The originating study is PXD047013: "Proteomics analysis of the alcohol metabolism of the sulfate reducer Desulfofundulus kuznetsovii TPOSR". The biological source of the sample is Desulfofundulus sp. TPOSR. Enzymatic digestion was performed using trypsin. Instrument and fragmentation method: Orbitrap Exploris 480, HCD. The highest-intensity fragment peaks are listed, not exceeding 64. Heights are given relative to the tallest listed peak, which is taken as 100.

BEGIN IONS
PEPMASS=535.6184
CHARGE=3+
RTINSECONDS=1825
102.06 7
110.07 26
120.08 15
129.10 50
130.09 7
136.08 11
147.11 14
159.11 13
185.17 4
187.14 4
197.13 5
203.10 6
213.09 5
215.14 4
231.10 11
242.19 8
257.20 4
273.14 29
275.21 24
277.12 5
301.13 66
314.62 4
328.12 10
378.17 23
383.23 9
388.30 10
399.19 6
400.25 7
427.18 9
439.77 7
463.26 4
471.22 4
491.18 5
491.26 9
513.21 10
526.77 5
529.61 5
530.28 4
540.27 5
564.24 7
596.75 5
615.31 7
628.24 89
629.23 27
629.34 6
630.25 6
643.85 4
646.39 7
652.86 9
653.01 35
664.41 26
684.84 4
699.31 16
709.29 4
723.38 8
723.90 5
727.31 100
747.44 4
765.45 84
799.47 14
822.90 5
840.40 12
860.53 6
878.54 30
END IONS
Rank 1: HYPDDVLTEFIKK
Confidence: 99%
Modifications: none | Formula: C75H113N17O22 | Calculated mass: 1603.8246 Da | Share of listed intensity explained: 82% | Cleavages seen: 9 of 12 | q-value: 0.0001 | Neutral mass: 1603.833 Da
Labelled peaks: 102.06 E immonium | 110.07 H immonium | 120.08 F immonium | 129.10 y1-H2O+ | 130.09 y1-NH3+ | 136.08 Y immonium | 147.11 y1+ | 187.14 int LT-CO | 197.13 int LT-H2O | 203.10 int TE-CO | 213.09 int PD | 215.14 int LT | 231.10 int TE | 242.19 int IK | 257.20 y2-H2O+ | 273.14 a2+ | 275.21 y2+ | 277.12 int EF | 301.13 b2+ | 314.62 b5++ | 328.12 int PDD | 378.17 int TEF | 383.23 y6++ | 388.30 y3+ | 427.18 int PDDV | 439.77 y7++ | 471.22 b8++ | 491.18 int YPDD | 491.26 int LTEF | 513.21 b4+ | 529.61 p-H2O+++ | 540.27 int PDDVL | 628.24 b5+ | 643.85 y11-H2O++ | 646.39 y5-H2O+ | 652.86 y11++ | 664.41 y5+ | 699.31 a6+ | 709.29 b6-H2O+ | 727.31 b6+ | 747.44 y6-H2O+ | 765.45 y6+ | 840.40 b7+ | 860.53 y7-H2O+ | 878.54 y7+